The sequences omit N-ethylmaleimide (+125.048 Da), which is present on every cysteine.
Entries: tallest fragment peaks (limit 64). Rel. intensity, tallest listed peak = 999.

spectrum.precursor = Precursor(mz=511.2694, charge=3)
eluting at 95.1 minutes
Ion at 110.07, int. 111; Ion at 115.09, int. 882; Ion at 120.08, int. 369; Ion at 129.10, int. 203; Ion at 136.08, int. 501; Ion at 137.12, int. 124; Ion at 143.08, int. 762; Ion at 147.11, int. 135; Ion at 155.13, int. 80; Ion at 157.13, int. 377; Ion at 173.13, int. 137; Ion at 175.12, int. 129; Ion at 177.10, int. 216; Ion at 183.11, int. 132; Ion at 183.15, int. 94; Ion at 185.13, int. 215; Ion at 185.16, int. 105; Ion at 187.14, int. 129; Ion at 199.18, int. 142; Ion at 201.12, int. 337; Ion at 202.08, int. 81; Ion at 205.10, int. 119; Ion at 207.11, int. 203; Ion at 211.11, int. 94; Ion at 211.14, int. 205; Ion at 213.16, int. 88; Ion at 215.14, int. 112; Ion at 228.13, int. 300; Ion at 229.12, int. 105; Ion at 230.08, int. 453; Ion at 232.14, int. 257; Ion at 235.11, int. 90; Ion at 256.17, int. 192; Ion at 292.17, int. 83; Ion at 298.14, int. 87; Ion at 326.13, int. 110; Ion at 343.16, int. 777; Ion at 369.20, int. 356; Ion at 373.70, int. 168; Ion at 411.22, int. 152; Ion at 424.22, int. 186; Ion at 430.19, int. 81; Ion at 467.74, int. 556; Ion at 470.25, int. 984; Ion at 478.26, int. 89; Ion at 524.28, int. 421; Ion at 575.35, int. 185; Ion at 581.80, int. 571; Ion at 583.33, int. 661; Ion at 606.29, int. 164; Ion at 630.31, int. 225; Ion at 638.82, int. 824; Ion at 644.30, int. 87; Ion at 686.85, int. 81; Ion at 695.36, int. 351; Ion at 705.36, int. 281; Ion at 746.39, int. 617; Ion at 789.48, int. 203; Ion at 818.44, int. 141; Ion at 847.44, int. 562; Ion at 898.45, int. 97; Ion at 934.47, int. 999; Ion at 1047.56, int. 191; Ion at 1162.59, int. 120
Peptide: AALNDLSTYITHGR - 99%
Matched intensity: 78%
Bonds covered: 12 of 13
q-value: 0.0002
Protein's organism: Drosophila melanogaster
Observed mass: 1530.786 Da
What each peak is:
Ion at 110.07, int. 111 [imm. H]; Ion at 115.09, int. 882 [a2]; Ion at 120.08, int. 369 [?]; Ion at 129.10, int. 203 [?]; Ion at 136.08, int. 501 [imm. Y]; Ion at 137.12, int. 124 [?]; Ion at 143.08, int. 762 [b2]; Ion at 147.11, int. 135 [?]; Ion at 155.13, int. 80 [?]; Ion at 157.13, int. 377 [int. AL-CO]; Ion at 173.13, int. 137 [int. LS-CO]; Ion at 175.12, int. 129 [y1]; Ion at 177.10, int. 216 [?]; Ion at 183.11, int. 132 [int. LS-H2O]; Ion at 183.15, int. 94 [?]; Ion at 185.13, int. 215 [int. AL]; Ion at 185.16, int. 105 [?]; Ion at 187.14, int. 129 [int. IT-CO]; Ion at 199.18, int. 142 [?]; Ion at 201.12, int. 337 [int. LS]; Ion at 202.08, int. 81 [int. ND-CO]; Ion at 205.10, int. 119 [?]; Ion at 207.11, int. 203 [?]; Ion at 211.11, int. 94 [?]; Ion at 211.14, int. 205 [?]; Ion at 213.16, int. 88 [?]; Ion at 215.14, int. 112 [int. IT]; Ion at 228.13, int. 300 [int. LN]; Ion at 229.12, int. 105 [int. DL]; Ion at 230.08, int. 453 [int. ND]; Ion at 232.14, int. 257 [y2]; Ion at 235.11, int. 90 [?]; Ion at 256.17, int. 192 [b3]; Ion at 292.17, int. 83 [y5^2+]; Ion at 298.14, int. 87 [?]; Ion at 326.13, int. 110 [?]; Ion at 343.16, int. 777 [int. LND]; Ion at 369.20, int. 356 [y3]; Ion at 373.70, int. 168 [y6^2+]; Ion at 411.22, int. 152 [?]; Ion at 424.22, int. 186 [y7^2+]; Ion at 430.19, int. 81 [int. NDLS]; Ion at 467.74, int. 556 [y8^2+]; Ion at 470.25, int. 984 [y4]; Ion at 478.26, int. 89 [?]; Ion at 524.28, int. 421 [y9^2+]; Ion at 575.35, int. 185 [?]; Ion at 581.80, int. 571 [y10^2+]; Ion at 583.33, int. 661 [y5]; Ion at 606.29, int. 164 [?]; Ion at 630.31, int. 225 [y11-NH3^2+]; Ion at 638.82, int. 824 [y11^2+]; Ion at 644.30, int. 87 [?]; Ion at 686.85, int. 81 [y12-NH3^2+]; Ion at 695.36, int. 351 [y12^2+]; Ion at 705.36, int. 281 [?]; Ion at 746.39, int. 617 [y6]; Ion at 789.48, int. 203 [?]; Ion at 818.44, int. 141 [?]; Ion at 847.44, int. 562 [y7]; Ion at 898.45, int. 97 [?]; Ion at 934.47, int. 999 [y8]; Ion at 1047.56, int. 191 [y9]; Ion at 1162.59, int. 120 [y10]

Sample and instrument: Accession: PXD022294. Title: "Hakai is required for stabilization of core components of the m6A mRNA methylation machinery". In terms of species, the sample is from Drosophila melanogaster. Conditions of this sample: strain: S2R+; material: cells; silac mix: Hakai knockdown (heavy) vs lacZ control knockdown (light), forward. enzyme=trypsin. Fragmentation was carried out by HCD, with Q Exactive Plus as the instrument.